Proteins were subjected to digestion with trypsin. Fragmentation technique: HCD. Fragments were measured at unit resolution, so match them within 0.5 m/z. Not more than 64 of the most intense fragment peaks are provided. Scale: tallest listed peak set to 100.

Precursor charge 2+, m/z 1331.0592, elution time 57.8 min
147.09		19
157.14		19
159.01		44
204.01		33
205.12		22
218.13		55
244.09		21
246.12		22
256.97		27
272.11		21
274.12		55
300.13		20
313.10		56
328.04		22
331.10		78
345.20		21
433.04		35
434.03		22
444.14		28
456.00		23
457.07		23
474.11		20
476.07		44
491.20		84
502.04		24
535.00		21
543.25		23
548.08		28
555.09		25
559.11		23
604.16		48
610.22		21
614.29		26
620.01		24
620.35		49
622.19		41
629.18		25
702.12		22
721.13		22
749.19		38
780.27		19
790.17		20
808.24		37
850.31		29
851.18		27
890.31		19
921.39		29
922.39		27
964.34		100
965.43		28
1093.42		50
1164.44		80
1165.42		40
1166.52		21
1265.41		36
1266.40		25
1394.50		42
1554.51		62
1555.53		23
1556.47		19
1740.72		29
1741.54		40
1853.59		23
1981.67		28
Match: WSGFSDGAIE[+57.0215]C[+57.0215]ETAENTEEC[+57.0215]IAK, probability 90%
Formula: C110H165N29O44S2 | Calculated monoisotopic mass: 2660.1007 Da | Matched intensity: 55% | Measured neutral mass: 2660.104 Da
Annotated peaks:
mz,ion
147.09,y1
218.13,y2
246.12,a2
274.12,b2
313.10,b3-H2O or y3-H2O
331.10,b3 or y3
474.11,y4-NH3
491.20,y4
620.35,y5
749.19,y6
780.27,a8
790.17,b8-H2O
808.24,b8
850.31,y7
921.39,b9
964.34,y8
965.43,y8 isotope
1093.42,y9
1164.44,y10
1165.42,y10 isotope
1265.41,y11
1266.40,y11 isotope
1394.50,y12
1554.51,y13
1555.53,y13 isotope
1740.72,y14
1853.59,y15
1981.67,y17